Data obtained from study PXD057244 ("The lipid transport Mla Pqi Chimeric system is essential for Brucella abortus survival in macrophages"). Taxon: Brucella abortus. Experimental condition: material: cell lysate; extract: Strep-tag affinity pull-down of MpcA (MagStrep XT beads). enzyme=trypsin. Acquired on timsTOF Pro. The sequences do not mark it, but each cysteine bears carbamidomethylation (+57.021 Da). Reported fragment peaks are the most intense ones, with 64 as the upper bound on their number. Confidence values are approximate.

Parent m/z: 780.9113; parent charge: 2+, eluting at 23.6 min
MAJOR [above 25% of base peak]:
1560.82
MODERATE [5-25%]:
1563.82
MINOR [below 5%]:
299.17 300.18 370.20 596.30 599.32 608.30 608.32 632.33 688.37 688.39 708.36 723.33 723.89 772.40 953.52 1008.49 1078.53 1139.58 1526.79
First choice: NALAIAQRN(+0.98)GEFQK - almost certain
Mods: deamidation on N9
Precursor error: +1.6 ppm
Intensity explained: 85%
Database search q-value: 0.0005
Protein match: Chaperone protein ClpB (clpB, Q57B27)
Location: 485-498
Species: Brucella abortus
Measured neutral mass: 1559.808 Da
Fragment assignments: 608.30 y5; 723.33 y6 +N(+0.98); 1078.53 y9 +AQR; 596.30 y10 2+ +I; 688.37 y12 2+ +LA; 723.89 y13 2+ +A; 299.17 b3 +NAL; 370.20 b4 +A; 953.52 b9; 1139.58 b11 +GE; 772.40 precursor-NH3 2+; 1560.82 precursor